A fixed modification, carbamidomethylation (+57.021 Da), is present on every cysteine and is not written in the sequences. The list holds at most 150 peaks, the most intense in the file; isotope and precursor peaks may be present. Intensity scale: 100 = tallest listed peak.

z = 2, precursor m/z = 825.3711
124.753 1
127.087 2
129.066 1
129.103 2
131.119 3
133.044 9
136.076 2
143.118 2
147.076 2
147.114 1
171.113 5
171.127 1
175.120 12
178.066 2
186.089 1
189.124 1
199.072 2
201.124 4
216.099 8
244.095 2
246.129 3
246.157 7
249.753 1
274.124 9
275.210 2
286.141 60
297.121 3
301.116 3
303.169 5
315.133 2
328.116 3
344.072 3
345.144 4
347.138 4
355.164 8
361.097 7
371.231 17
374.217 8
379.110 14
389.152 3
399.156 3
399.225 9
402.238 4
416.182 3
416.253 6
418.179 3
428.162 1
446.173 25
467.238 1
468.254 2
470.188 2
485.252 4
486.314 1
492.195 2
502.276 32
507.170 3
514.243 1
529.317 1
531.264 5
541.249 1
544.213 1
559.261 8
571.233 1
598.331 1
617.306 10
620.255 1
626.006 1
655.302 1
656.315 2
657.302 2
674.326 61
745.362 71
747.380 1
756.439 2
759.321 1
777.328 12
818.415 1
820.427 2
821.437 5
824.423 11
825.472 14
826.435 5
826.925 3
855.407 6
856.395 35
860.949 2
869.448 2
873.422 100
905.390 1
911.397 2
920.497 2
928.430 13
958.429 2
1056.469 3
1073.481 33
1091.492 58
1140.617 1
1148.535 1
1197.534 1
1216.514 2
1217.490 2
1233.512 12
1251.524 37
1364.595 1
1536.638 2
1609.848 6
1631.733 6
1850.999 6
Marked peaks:
873.422,y8
745.362,y7
674.326,y6
286.141,b3
1091.492,y9
1251.524,y10
856.395,y8-NH3
1073.481,y9-H2O
502.276,y4
446.173,int. GDLC
371.231,a4
379.110,int. CW[+31.9898]
777.328,b6
175.120,y1
1233.512,y10-H2O
617.306,y5
133.044,imm. C(cam)
274.124,int. LC
399.225,b4
216.099,int. DQ-CO
374.217,y3
559.261,b5
246.157,y2
855.407,y8-H2O
531.264,a5
171.113,b2
485.252,y4-NH3
347.138,int. W[+31.9898]Q
389.152,int. DLC
507.170,int. CW[+31.9898]Q
301.116,int. GDQ
246.129,int. LC-CO
492.195,int. LCW[+31.9898]
244.095,int. DQ
657.302,y6-NH3
143.118,a2
656.315,y6-H2O
905.390,b7
129.066,int. AG
759.321,b6-H2O
620.255,int. LCW[+31.9898]Q
541.249,b5-H2O
Hits: {"IGDLCW[+31.9898]QAGDQQAR": 0.90}
Modifications: dioxidation on W6; Intensity explained: 78%; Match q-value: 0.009; Precursor neutral mass: 1648.728 Da; Residues whose order the peaks leave open: I1-G2

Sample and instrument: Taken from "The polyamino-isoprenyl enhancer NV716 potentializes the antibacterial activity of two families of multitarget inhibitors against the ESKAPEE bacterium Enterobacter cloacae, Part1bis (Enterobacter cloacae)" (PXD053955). organism=Enterobacter cloacae. The study tests whether the membrane-permeabilizing enhancer NV716 lets oxadiazolone (OX) and cyclipostin/cyclophostin (CyC) inhibitors act on Enterobacter cloacae. It identifies their protein targets by click-chemistry activity-based protein profiling. Cultures were treated with alkyne probes iBPyneOX or CyC32yne plus NV716, or DMSO plus NV716 as the control. Biotin-clicked proteins were enriched on streptavidin and compared by label-free quantification. Sample details: strain: ATCC 23355; material: cell lysate; extract: streptavidin enrichment of click-labelled proteins. The digestion used trypsin. Measurements were performed with Q Exactive Plus as the instrument. Note that fragments of known charge are reported as if singly charged.